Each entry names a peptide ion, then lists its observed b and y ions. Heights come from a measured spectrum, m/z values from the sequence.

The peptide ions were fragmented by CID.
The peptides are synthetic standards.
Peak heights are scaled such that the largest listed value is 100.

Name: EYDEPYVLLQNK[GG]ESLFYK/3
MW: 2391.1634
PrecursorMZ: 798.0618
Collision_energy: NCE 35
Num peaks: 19
293.113 1 b2
310.176 2 y2
457.245 2 y3
514.774 1 y7^2
570.329 1 y4
571.796 9 y8^2
635.825 5 y9^2
657.361 3 y5
692.367 18 y10^2
748.909 55 y11^2
786.403 9 y6
879.975 7 y13^2
896.367 1 b7
928.501 100 y14^2
993.023 8 y15^2
1009.451 1 b8
1042.005 2 b16^2
1050.536 12 y16^2
1142.584 1 y8

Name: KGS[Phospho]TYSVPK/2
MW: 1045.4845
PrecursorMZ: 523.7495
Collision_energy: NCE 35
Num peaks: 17
186.124 9 b2
227.589 5 b4^2
244.166 100 y2
343.234 8 y3
353.122 4 b3
402.170 1 b7^2
430.266 11 y4
431.191 1 y7^2
459.702 2 y8^2
593.329 7 y5
617.233 6 b5
694.377 24 y6
704.265 3 b6
803.333 73 b7
861.375 8 y7
900.386 2 b8
918.397 13 y8

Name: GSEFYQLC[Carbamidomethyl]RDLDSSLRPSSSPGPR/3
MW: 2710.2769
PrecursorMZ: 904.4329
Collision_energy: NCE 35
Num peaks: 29
426.246 3 y4
470.752 1 y9^2
513.278 1 y5
527.294 1 y10^2
570.810 1 y11^2
584.235 1 b5
600.310 2 y6
614.326 100 y12^2
671.839 3 y13^2
687.342 3 y7
712.294 1 b6
728.381 25 y14^2
784.395 28 y8
785.895 14 y15^2
863.945 2 y16^2
886.401 11 b15^2
964.452 8 b16^2
1053.580 1 y10
1056.494 5 b18^2
1064.532 2 y19^2
1100.010 1 b19^2
1140.612 1 y11
1141.510 2 b9
1143.526 7 b20^2
1220.563 6 b22^2
1227.644 2 y12
1256.536 12 b10
1269.090 2 b23^2
1484.647 32 b12

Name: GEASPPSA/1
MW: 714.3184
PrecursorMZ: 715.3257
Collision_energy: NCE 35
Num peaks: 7
274.140 9 y3
371.193 100 y4
442.193 5 b5
458.225 12 y5
529.262 5 y6
539.246 2 b6
626.278 22 b7

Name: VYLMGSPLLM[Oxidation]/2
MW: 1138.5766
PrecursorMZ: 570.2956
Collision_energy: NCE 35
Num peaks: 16
166.053 5 y1
263.139 24 b2
279.137 9 y2
376.223 29 b3
392.221 2 y3
489.274 100 y4
507.264 23 b4
564.285 7 b5
576.306 2 y5
633.328 45 y6
651.317 69 b6
748.370 3 b7
764.368 31 y7
861.454 9 b8
877.452 19 y8
974.538 21 b9

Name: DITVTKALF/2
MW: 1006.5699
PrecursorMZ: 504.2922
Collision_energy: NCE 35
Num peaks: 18
166.086 26 y1
229.118 30 b2
279.170 7 y2
330.166 15 b3
350.207 2 y3
365.211 1 b7^2
390.237 16 y7^2
421.753 14 b8^2
429.234 13 b4
446.779 2 y8^2
478.302 11 y4
530.282 8 b5
579.350 47 y5
658.377 4 b6
678.419 26 y6
729.414 17 b7
779.466 100 y7
842.498 77 b8

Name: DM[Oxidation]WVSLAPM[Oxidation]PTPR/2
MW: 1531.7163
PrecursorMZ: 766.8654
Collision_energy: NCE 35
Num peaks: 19
263.070 3 b2
272.172 3 y2
449.149 14 b3
470.272 12 y4
548.217 19 b4
617.308 4 y5
635.249 6 b5
635.834 4 y11^2
714.360 100 y6
748.333 16 b6
785.397 50 y7
819.371 43 b7
898.482 11 y8
916.423 1 b8
985.514 46 y9
1063.459 8 b9
1084.582 8 y10
1261.559 5 b11
1270.661 5 y11